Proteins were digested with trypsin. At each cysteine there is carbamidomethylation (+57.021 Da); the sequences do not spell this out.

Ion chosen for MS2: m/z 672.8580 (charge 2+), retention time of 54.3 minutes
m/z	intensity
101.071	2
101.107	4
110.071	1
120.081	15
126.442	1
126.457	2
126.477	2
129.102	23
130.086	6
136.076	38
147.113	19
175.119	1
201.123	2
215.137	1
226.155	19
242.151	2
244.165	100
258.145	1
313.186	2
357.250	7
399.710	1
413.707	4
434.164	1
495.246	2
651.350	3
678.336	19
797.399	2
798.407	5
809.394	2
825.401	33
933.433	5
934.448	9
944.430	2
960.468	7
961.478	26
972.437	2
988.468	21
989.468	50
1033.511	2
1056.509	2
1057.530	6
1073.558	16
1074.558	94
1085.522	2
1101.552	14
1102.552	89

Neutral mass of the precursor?
Neutral mass: 1343.701 Da; formula: (m/z − 1.00728) × 2.

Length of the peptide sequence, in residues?
Its length is 11 residues.

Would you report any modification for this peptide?
Negative.

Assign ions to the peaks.
147.113 y1, 244.165 y2, 357.250 y3, 678.336 b6, 825.401 b7, 988.468 b8, 1101.552 b9, 129.102 y1-H2O, 130.086 y1-NH3, 226.155 y2-H2O, 960.468 a8, 1073.558 a9, 101.107 Imm-K, 120.081 Imm-F, 136.076 Imm-Y

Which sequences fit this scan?
RGFGPYFYLPK (99%)